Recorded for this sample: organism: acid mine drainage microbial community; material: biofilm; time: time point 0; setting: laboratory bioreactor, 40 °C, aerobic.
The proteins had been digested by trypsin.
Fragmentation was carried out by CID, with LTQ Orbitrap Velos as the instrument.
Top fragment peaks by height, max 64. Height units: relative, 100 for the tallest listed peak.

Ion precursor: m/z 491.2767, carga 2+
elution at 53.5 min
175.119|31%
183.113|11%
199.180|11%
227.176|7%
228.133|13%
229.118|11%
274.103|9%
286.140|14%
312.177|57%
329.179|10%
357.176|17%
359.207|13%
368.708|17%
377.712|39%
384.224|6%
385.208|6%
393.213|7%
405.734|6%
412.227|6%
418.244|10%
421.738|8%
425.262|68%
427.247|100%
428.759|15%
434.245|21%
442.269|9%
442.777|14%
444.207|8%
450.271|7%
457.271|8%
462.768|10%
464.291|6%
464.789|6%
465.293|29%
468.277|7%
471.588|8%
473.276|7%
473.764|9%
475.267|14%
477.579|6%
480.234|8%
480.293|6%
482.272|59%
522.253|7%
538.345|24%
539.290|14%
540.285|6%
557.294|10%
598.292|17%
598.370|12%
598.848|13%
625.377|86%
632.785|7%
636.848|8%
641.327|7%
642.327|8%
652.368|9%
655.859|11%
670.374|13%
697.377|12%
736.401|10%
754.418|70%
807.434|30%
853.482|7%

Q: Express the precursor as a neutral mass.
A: 980.539 Da, which is the difference m/z − 1.00728 multiplied by 2.

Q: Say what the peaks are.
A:
y1+	175.119
y2+	312.177
y3+	425.262
y4+	538.345
y5+	625.377
y6+	754.418
y6++	377.712
y7+	853.482
y7++	427.247
y8++	462.768
b3+	228.133
b4+	357.176
b5+	444.207
b6+	557.294
b7+	670.374
b8+	807.434
y6-H2O+	736.401
y6-H2O++	368.708
y7-H2O++	418.244
b7-H2O+	652.368
a4+	329.179
p-H2O++	482.272
int IL-CO	199.180
int IL	227.176
int VE	229.118

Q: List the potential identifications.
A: GAVESILHR
Probability correct: 99%
Alternative assignments: none close